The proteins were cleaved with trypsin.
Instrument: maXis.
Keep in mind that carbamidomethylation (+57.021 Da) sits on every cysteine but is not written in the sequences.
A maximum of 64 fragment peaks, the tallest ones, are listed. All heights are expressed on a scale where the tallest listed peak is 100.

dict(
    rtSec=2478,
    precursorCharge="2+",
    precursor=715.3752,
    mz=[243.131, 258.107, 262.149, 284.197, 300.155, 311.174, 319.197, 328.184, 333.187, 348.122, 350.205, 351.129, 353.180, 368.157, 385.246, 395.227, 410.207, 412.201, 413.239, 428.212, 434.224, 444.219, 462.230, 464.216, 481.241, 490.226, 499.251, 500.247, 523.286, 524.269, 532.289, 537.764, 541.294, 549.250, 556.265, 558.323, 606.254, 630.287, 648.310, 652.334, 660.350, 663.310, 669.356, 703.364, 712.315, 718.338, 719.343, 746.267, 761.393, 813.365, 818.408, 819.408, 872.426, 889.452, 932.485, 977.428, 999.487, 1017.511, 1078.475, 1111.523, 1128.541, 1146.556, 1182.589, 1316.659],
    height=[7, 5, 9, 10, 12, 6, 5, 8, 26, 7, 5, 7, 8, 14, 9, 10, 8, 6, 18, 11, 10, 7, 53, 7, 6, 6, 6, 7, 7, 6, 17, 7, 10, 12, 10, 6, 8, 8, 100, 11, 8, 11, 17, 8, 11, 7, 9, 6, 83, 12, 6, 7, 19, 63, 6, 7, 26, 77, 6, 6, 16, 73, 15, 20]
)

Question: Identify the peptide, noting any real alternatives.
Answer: LGIEQQLWEASR
Assignment confidence: 0.99

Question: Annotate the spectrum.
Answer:
y2 262.149
y3 333.187
y4 462.230
y5 648.310
y6 761.393
y7 889.452
y8 1017.511
y9 1146.556
y11 1316.659
b3 284.197
b4 413.239
b5 541.294
b6 669.356
y4-H2O 444.219
y7-NH3 872.426
y9-H2O 1128.541
b4-H2O 395.227
b5-H2O 523.286
b5-NH3 524.269
b6-NH3 652.334
a4 385.246
internal EQ 258.107
internal GIE 300.155
internal GIEQ 428.212
internal IEQQ 499.251
internal LWEA 500.247

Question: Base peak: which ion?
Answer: The annotation at m/z 648.310 is y5, which stands for the last 5 residues (WEASR), charge 1+.

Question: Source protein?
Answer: Coiled-coil domain-containing protein SCD2 (SCD2, Q8RWD5), residues 546 to 557; number of other genes with the same peptide: 2.

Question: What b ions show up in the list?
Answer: b3, b4, b5 and b6.